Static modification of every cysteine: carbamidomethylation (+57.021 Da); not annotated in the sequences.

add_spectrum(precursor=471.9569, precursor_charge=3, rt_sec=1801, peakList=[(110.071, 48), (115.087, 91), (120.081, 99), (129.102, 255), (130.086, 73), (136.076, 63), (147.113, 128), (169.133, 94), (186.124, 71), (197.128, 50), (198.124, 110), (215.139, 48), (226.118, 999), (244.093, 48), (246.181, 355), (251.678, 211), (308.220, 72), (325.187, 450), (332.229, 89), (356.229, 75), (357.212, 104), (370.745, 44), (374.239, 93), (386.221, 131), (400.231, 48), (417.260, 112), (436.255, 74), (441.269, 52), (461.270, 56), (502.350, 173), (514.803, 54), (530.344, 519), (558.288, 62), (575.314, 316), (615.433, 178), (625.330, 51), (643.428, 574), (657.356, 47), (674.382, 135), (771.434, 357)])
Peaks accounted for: 147.113 = y1 +K, 332.229 = y3 +GK, 461.270 = y4 +E, 575.314 = y5 +N, 674.382 = y6 +V, 771.434 = y7 +P, 386.221 = y7 2+, 417.260 = b3 +LRF, 530.344 = b4 +I, 643.428 = b5 +L, 370.745 = b6 2+ +P, 129.102 = y1-H2O, 130.086 = y1-NH3, 558.288 = y5-NH3, 657.356 = y6-NH3, 400.231 = b3-NH3, 502.350 = a4, 615.433 = a5, 169.133 = internal PV-CO, 186.124 = internal GK, 197.128 = internal PV, 244.093 = internal NE, 625.330 = internal PVNEGK, 120.081 = F immonium
First choice: LRFILPVNEGKK
Probability correct: 0.99
Elemental formula: C66H112N18O16; Monoisotopic mass: 1412.8504 Da; Bond coverage: 8 of 11; Protein's organism: Homo sapiens; Observed mass: 1412.849 Da; Residues the ladder does not order: L1-F3, G10-K11

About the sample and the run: The sample material stems from Homo sapiens. Enzyme: trypsin. MS2 spectra: HCD, acquired on Q Exactive.